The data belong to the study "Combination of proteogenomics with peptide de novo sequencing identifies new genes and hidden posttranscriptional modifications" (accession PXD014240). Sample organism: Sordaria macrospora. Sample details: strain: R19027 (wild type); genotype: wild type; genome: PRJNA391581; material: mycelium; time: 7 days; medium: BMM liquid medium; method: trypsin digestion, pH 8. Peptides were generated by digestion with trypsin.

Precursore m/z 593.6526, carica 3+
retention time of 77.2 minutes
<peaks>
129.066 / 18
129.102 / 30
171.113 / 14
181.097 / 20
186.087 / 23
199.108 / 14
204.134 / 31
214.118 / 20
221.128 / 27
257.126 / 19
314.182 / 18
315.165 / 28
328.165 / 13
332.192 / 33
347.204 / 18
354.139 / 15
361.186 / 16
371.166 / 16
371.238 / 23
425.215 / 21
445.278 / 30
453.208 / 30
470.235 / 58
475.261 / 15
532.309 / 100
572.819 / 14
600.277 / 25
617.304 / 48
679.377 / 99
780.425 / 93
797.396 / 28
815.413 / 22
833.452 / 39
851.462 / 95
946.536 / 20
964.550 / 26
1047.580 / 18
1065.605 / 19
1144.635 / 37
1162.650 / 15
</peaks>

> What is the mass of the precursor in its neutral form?
Multiplying (m/z − 1.00728) by 3 gives a neutral mass of 1777.936 Da.

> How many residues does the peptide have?
17 residues in total.

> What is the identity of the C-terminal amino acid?
Lysine (K).

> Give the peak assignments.
204.134: y2, 332.192: y3, 445.278: y4, 532.309: y5, 679.377: y6, 780.425: y7, 851.462: y8, 964.550: y9, 1065.605: y10, 1162.650: y11, 129.066: b2, 257.126: b3, 371.166: b4, 470.235: b5, 617.304: b6, 815.413: b8, 129.102: y1-H2O, 314.182: y3-H2O, 315.165: y3-NH3, 833.452: y8-H2O, 946.536: y9-H2O, 1047.580: y10-H2O, 1144.635: y11-H2O, 572.819: y11-H2O++, 354.139: b4-NH3, 453.208: b5-NH3, 600.277: b6-NH3, 797.396: b8-H2O, 171.113: int(PT-CO), 181.097: int(PT-H2O), 186.087: int(GQ), 199.108: int(PT), 214.118: int(NV), 361.186: int(NVF)

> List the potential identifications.
AGQNVFPTLATFSLQGK, 0.99